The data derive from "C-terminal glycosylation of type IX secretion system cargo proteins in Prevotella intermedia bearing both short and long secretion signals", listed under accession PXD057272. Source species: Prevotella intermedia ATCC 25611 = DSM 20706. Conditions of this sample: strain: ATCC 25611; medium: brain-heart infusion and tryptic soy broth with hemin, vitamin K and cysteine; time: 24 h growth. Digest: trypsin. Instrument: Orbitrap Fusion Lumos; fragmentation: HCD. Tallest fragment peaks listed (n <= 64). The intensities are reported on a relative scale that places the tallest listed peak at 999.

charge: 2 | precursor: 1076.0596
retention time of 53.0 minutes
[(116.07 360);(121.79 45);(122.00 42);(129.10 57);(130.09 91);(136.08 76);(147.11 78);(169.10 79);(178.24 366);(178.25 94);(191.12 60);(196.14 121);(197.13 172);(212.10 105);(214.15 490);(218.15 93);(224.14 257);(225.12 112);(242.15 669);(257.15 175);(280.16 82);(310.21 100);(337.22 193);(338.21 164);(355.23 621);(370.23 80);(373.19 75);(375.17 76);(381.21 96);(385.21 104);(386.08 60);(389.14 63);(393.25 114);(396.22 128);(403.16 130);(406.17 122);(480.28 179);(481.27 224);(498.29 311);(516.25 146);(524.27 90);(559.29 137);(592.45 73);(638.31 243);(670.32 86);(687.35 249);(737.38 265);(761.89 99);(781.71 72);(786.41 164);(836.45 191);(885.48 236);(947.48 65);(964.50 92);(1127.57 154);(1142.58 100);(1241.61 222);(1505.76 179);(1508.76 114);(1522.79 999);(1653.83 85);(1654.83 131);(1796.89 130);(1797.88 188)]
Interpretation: QLIE(me)MPALNYQVVNE(me)YAK (0.90)
PTMs: methylation on E4 and methylation on E15
Elemental formula: C98H155N23O29S
Calculated mass: 2150.1082 Da
Intensity explained: 71%
Bond coverage: 14 of 17
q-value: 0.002
Observed mass: 2150.105 Da
Identified fragments: y1-H2O (129.10), y1-NH3 (130.09), Imm-Y (136.08), y1 (147.11), internal PA (169.10), a2 (214.15), y2 (218.15), b2-H2O (224.14), b2-NH3 (225.12), b2 (242.15), internal IE(me) (257.15), b3-H2O (337.22), b3-NH3 (338.21), b3 (355.23), internal LIE(me) (370.23), y3 (381.21), internal PALN (396.22), internal NYQ (406.17), b4-H2O (480.28), b4-NH3 (481.27), b4 (498.29), y4 (524.27), internal PALNY (559.29), y5 (638.31), internal PALNYQ (687.35), y6 (737.38), y13 2+ (761.89), y7 (836.45), y8-NH3 (947.48), y8 (964.50), y9 (1127.57), y10 (1241.61), y13-NH3 (1505.76), y13 (1522.79), y14 (1653.83), y14 iso1 (1654.83), y15 (1796.89), y15 iso1 (1797.88)